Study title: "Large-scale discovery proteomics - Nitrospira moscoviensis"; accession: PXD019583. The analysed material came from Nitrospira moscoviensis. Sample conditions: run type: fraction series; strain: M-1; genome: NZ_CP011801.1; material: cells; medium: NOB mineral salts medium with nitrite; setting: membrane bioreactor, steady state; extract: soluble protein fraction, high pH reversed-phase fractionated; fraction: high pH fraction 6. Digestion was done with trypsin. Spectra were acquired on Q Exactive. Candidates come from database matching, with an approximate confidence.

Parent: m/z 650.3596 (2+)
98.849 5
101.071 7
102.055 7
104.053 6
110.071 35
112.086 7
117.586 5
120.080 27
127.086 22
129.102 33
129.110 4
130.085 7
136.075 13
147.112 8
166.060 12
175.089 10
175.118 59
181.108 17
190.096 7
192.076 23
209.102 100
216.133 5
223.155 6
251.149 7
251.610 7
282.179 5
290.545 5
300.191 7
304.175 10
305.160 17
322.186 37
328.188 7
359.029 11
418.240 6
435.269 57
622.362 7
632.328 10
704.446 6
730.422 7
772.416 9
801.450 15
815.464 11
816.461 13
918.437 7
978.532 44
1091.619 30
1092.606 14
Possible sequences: {"AHLYGLNSVGLR": 0.90}
Elemental formula: C58H94N18O16
Calculated monoisotopic mass: 1298.7095 Da
Backbone bonds with an ion: 4 of 11
Protein's organism: Nitrospira moscoviensis
Observed mass: 1298.705 Da
Order taken from the database: A1-H2, G5-L11
Explained peaks: 110.071 H immonium | 112.086 R-NH3 immonium | 136.075 Y immonium | 175.118 y1 | 181.108 a2 | 209.102 b2 | 223.155 internal HL-CO | 251.149 internal HL | 304.175 b3-H2O | 322.186 b3 | 815.464 y8 | 978.532 y9 | 1091.619 y10